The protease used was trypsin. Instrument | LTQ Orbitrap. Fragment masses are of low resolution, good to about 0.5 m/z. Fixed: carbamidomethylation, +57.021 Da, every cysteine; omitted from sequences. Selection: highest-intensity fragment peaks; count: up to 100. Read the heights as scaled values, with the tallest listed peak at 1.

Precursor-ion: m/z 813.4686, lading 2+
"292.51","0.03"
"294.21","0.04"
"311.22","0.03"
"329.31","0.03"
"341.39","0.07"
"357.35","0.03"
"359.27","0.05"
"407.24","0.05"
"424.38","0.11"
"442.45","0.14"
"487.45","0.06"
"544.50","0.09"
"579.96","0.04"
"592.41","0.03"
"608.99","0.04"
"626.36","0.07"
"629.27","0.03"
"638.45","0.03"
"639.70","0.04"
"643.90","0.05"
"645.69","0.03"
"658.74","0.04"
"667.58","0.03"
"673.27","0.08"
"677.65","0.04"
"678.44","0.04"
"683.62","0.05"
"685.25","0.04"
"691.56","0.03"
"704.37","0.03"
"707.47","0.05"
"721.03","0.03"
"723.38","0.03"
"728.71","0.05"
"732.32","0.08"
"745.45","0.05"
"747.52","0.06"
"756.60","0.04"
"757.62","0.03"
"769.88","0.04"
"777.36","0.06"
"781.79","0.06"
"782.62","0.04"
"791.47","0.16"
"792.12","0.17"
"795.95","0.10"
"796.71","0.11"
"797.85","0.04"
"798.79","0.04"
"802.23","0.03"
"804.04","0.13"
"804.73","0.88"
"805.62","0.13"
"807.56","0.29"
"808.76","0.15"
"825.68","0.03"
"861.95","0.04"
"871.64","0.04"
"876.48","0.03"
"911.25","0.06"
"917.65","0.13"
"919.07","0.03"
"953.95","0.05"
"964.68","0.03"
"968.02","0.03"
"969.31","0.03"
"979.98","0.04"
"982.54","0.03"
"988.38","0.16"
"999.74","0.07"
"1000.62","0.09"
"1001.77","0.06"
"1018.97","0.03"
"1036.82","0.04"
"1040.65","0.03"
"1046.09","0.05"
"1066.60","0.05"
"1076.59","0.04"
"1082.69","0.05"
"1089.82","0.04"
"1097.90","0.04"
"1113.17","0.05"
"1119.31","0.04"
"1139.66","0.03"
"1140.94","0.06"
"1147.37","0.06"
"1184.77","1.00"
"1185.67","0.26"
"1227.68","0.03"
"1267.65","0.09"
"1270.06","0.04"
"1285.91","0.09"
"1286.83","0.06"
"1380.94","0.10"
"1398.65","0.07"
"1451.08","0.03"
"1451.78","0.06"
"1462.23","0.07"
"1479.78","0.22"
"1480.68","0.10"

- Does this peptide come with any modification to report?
  No modifications to list.

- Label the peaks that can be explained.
  359.27 [y3 +LVK], 487.45 [y5 +GA], 544.50 [y6 +G], 673.27 [y7 +E], 917.65 [y9 +LM], 988.38 [y10 +A], 1184.77 [y12 +PV], 1285.91 [y13 +T], 442.45 [b4], 638.45 [b6 +PV], 1082.69 [b10], 1139.66 [b11 +G], 1267.65 [b13 +GA], 1380.94 [b14 +L], 1479.78 [b15 +V], 424.38 [b4-H2O], 691.56 [b7-H2O], 1185.67 [y12 iso1], 1286.83 [y13 iso1], 1480.68 [b15 iso1]

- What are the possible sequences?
  INLTPVALMEGGALVK
Confidence in the match: very strong

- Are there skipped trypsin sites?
  Missed sites: 0.